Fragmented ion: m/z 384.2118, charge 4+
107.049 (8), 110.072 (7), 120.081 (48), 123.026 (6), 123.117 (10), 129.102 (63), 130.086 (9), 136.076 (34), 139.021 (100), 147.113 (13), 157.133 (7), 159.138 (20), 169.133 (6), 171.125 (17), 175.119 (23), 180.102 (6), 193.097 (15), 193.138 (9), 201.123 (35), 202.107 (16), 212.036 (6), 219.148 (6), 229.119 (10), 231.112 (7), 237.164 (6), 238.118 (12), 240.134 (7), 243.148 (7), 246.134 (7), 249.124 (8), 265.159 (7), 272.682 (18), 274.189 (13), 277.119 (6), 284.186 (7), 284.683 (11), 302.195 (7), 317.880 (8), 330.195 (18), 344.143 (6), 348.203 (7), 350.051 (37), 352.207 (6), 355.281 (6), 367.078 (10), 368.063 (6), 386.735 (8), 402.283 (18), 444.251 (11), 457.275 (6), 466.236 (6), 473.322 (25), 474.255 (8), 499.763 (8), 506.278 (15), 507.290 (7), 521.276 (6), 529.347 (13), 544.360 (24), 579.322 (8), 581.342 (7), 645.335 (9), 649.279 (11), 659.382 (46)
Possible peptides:
* IKEFEDIDAAKVR - almost certain
Modified residues: none | Formula: C68H112N18O22 | Mass error: -1.1 ppm | Share of listed intensity explained: 30% | Bond coverage: 9 of 12 | Species: Mus musculus
Marked peaks: y1 (175.119), y2 (274.189), y3 (402.283), y4 (473.322), y4++ (237.164), y5 (544.360), y5++ (272.682), y6 (659.382), y6++ (330.195), y7++ (386.735), y8++ (444.251), y12+++ (474.255), y9-H2O++ (499.763), int. DID (344.143), imm(F) (120.081)

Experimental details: In terms of species, the sample is from Mus musculus. Conditions of this sample: strain: NRAS-mutated mouse melanoma cells; material: cultured melanoma cells; medium: HAM F-12 with 10% fetal bovine serum; extract: anti-ARAF immunoprecipitation, on-bead tryptic digest. Protein cleavage by trypsin. MS instrument: Q Exactive HF-X | fragmentation: HCD.